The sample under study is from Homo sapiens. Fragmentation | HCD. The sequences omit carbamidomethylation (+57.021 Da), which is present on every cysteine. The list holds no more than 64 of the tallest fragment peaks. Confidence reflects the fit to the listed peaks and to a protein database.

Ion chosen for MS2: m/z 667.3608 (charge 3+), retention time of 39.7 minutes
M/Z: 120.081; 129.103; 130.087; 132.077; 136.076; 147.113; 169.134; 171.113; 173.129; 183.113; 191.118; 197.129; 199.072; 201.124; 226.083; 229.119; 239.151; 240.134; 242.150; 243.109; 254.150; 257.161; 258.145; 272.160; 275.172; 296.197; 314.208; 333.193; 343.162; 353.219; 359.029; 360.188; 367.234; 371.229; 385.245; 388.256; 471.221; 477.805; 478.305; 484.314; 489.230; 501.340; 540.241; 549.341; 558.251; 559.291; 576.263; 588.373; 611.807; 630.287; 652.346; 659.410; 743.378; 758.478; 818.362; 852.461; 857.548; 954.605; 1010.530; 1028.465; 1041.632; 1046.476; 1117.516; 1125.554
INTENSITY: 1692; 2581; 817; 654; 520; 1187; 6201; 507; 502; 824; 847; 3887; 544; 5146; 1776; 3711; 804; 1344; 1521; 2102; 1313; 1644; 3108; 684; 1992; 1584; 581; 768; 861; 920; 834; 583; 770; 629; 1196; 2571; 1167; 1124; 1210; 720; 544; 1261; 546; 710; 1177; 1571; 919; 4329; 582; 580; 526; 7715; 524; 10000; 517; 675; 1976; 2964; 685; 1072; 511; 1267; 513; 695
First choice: VENQSGKDTSPVVASLLQK
Est. probability: 99%
PTMs: none
Theoretical neutral mass: 1999.0586 Da
Precursor error: +1.0 ppm
Explained intensity: 79%
Neutral mass: 1999.061 Da
Residues whose order the peaks leave open: V1-E2, G6-T9
Marked peaks:
  147.113 y1+
  275.172 y2+
  388.256 y3+
  501.340 y4+
  588.373 y5+
  659.410 y6+
  758.478 y7+
  857.548 y8+
  954.605 y9+
  477.805 y9++
  1041.632 y10+
  229.119 b2+
  343.162 b3+
  471.221 b4+
  558.251 b5+
  1046.476 b10+
  129.103 y1-H2O+
  130.087 y1-NH3+
  257.161 y2-H2O+
  258.145 y2-NH3+
  371.229 y3-NH3+
  484.314 y4-NH3+
  540.241 b5-H2O+
  1028.465 b10-H2O+
  201.124 a2+
  169.134 int. PV-CO
  171.113 int. VA
  197.129 int. PV
  242.150 int. LQ
  243.109 int. NQ
  254.150 int. ASL-H2O
  272.160 int. ASL
  296.197 int. PVV
  314.208 int. SLL
  367.234 int. PVVA
  385.245 int. ASLL
  478.305 y9++ 13C